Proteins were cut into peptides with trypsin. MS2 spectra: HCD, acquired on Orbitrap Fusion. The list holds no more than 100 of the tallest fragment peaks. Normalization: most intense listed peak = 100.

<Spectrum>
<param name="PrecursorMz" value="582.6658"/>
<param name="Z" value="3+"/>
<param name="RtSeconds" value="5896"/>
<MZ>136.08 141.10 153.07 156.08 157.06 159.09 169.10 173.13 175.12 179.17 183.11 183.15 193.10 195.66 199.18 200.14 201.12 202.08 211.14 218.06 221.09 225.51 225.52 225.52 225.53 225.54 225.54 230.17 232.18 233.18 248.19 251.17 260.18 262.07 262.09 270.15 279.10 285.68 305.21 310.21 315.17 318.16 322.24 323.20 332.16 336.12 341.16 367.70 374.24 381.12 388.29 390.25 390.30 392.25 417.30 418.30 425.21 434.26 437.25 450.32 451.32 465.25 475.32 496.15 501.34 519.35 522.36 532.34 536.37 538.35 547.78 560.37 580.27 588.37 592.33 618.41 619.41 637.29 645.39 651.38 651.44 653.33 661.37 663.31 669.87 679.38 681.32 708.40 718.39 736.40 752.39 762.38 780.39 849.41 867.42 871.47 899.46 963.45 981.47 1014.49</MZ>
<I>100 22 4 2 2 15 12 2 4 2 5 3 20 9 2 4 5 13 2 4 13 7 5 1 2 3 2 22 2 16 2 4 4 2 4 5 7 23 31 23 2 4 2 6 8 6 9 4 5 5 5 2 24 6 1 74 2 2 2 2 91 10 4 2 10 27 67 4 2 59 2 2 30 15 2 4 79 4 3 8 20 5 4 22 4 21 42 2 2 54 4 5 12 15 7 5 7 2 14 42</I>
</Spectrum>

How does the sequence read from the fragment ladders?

Precursor neutral mass is 1744.976 Da (m/z 582.6658, charge state 3+).

y-ion ladder, read starting at the C-terminus, from H2O plus a proton (19.018):
y1 451.32: +432.30 = K(+304.21)
y2 522.36: +71.04 = A
y3 619.41: +97.05 = P
Step from the final y ion to the whole peptide (MH+): 1126.57 = a stretch that the mass alone does not identify

The b-ion series, read from the N-terminus, with a start of 1.007 (one proton):
b1 418.30: +417.29 = L/I with the terminal +304.21
b2 519.35: +101.05 = T
b3 679.38: +160.03 = C(+57.02)
b4 736.40: +57.02 = G
b5 899.46: +163.06 = Y
b6 1014.49: +115.03 = D

Between the cleavages of b 1014.49 and y 619.41, by the precursor mass: 113.09 = L/I

Matched peptide: (tmtpro)-ITC(cam)GYDLPAK(tmtpro). Calculated mass: 1744.968 Da. The masses do not tell L from I, so that choice is not read from the ladders.

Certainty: confident
Ions assigned:
* 136.08 = imm Y
* 451.32 = y1+
* 619.41 = y3+
* 418.30 = b1+
* 522.36 = y2+
* 736.40 = b4+
* 1014.49 = b6+
* 305.21 = cleaved tag
* 519.35 = b2+
* 390.30 = a1+
* 310.21 = y3++
* 141.10 = int. PA-CO
* 679.38 = b3+
* 193.10 = int. GY-CO
* 221.09 = int. GY
* 169.10 = int. PA
* 501.34 = b2-H2O+
* 651.38 = a3+
* 279.10 = int. YD
* 899.46 = b5+
* 336.12 = int. GYD
* 871.47 = a5+
* 381.12 = int. C(cam)GY
* 661.37 = b3-H2O+
* 218.06 = int. C(cam)G
* 262.09 = int. TC(cam)
* 183.15 = int. LP-CO
* 708.40 = a4+
* 496.15 = int. C(cam)GYD
* 718.39 = b4-H2O+
* 211.14 = int. LP